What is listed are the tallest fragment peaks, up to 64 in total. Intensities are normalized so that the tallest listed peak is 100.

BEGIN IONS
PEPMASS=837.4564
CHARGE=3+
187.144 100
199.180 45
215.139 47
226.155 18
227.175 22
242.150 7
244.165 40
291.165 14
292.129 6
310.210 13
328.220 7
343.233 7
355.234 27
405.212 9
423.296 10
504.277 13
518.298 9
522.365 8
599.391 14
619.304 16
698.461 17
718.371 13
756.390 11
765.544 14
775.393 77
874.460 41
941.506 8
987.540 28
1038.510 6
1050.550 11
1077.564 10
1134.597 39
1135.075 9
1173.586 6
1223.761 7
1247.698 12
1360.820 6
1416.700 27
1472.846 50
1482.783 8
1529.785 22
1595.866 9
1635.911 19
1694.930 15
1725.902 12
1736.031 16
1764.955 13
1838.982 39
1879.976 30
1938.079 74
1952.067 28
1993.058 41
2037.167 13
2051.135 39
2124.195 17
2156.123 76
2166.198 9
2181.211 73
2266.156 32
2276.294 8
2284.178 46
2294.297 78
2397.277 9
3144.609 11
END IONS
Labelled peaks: y3+ +GSK at 291.165, y5+ +NV at 504.277, y6+ +D at 619.304, y7+ +V at 718.371, y8+ +G at 775.393, y9+ +V at 874.460, y10+ +L at 987.540, y12+ +LF at 1247.698, y14+ +PK at 1472.846, y15+ +Y at 1635.911, y16+ +E at 1764.955, y17+ +D at 1879.976, y18+ +L at 1993.058, y19+ +Y at 2156.123, y20+ +Q at 2284.178, y21+ +I at 2397.277, b2+ +II at 227.175, b3+ +Q at 355.234, b4+ +Y at 518.298, b8+ at 1038.510, y20-H2O+ at 2266.156, a2+ at 199.180, int. PK at 226.155, int. IQ at 242.150, int. QY at 292.129, int. IQY at 405.212, int. PKLFL at 599.391, int. PKLFLV at 698.461
Best hit: IIQYLDEYPKLFLVGVDNVGSK (firm)
PTMs: none | Formula: C118H184N26O34 | Share of listed intensity explained: 46% | Cleavages seen: 16 of 21 | Protein's organism: Nematostella vectensis

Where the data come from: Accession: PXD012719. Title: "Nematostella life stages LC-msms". This one is from Nematostella vectensis. For digestion, trypsin was used. Instrument used: Q Exactive. Note that fragments of known charge are reported as if singly charged.